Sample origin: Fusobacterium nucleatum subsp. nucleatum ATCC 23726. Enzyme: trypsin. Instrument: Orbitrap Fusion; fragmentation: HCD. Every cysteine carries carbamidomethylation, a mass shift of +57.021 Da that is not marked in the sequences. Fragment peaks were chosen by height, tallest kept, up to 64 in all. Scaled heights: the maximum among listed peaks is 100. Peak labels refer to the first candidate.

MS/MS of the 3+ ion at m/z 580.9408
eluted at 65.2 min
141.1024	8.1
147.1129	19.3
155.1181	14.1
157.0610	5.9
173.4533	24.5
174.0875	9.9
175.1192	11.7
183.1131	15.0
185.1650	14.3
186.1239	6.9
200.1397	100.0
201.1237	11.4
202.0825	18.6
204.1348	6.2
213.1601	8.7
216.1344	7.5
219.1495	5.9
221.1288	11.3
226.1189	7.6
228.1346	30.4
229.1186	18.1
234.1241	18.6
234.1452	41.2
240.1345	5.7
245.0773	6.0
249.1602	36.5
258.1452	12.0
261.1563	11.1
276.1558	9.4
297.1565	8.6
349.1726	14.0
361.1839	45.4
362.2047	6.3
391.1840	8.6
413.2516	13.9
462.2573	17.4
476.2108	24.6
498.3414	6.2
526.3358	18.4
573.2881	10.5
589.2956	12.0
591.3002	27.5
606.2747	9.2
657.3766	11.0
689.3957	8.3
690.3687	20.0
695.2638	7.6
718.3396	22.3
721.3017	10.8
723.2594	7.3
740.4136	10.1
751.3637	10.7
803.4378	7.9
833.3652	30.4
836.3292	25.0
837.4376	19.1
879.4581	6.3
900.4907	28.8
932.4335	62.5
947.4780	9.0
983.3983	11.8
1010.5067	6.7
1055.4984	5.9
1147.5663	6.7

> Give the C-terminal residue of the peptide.
Lysine (K).

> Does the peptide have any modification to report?
No, nothing to report.

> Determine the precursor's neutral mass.
1739.801 Da, which is the difference m/z − 1.00728 multiplied by 3.

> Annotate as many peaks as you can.
- y7, 836.3292
- y1, 147.1129
- b5, 526.3358
- b4, 413.2516
- y8, 983.3983
- y2, 261.1563
- b6, 657.3766
- y6, 721.3017
- b7-18, 740.4136
- y5, 606.2747
- b3-17, 297.1565
- b2, 186.1239
- y3, 362.2047
- a5, 498.3414

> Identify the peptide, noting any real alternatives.
1. KGQVLMTFDDDETNK, probability 99%

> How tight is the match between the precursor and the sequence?
Calculation gives m/z 580.9418, hence an error of -1.7 ppm.

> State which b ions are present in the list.
b2, b4, b5 and b6.

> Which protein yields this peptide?
Efflux transporter, RND family, MFP subunit (HMPREF0397_1343, D5RDQ8), residues 89 to 103.